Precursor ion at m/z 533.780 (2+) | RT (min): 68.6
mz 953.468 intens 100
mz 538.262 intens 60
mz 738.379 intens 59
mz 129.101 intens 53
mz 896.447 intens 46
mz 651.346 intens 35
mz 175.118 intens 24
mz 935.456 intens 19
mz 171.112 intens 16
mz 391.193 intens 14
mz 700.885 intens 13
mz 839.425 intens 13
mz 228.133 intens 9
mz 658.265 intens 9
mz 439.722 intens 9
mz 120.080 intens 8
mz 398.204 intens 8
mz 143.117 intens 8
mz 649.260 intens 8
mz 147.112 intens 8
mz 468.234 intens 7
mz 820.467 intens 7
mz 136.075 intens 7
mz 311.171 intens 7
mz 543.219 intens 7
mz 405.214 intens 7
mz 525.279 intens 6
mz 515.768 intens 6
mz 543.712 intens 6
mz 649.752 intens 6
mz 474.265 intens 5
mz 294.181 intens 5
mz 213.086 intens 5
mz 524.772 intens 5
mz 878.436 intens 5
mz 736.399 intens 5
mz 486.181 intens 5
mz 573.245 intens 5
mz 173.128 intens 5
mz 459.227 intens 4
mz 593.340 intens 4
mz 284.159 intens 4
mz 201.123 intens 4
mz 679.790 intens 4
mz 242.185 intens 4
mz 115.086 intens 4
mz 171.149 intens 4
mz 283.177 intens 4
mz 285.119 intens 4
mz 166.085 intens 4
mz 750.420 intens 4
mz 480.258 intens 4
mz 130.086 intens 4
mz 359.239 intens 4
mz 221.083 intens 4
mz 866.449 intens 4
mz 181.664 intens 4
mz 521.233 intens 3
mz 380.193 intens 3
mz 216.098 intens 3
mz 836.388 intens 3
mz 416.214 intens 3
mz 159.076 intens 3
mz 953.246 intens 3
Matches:
  LGGTSLFTDR (0.99)
Modifications: none | Formula: C46H75N13O16 | Theoretical neutral mass: 1065.5455 Da | Explained intensity: 66% | Backbone bonds with an ion: 8 of 9 | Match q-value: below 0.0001 | Precursor neutral mass: 1065.545 Da
Peak assignments: 175.118 (y(1)) | 391.193 (y(3)) | 538.262 (y(4)) | 651.346 (y(5)) | 738.379 (y(6)) | 839.425 (y(7)) | 896.447 (y(8)) | 953.468 (y(9)) | 171.112 (b(2)) | 228.133 (b(3)) | 416.214 (b(5)) | 521.233 (y(4)-NH3) | 878.436 (y(8)-H2O) | 439.722 (y(8)-H2O++) | 935.456 (y(9)-H2O) | 468.234 (y(9)-H2O++) | 311.171 (b(4)-H2O) | 398.204 (b(5)-H2O) | 143.117 (a(2)) | 524.772 (precursor-H2O++) | 159.076 (int. GT) | 173.128 (int. SL-CO) | 201.123 (int. SL) | 216.098 (int. GGT) | 120.080 (immonium F) | 525.279 (precursor-H2O++ isotope)

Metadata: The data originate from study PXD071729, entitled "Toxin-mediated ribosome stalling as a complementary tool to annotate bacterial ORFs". The specimen is from Mycobacterium tuberculosis H37Rv. The proteins had been digested by trypsin. Instrument used: Orbitrap Eclipse.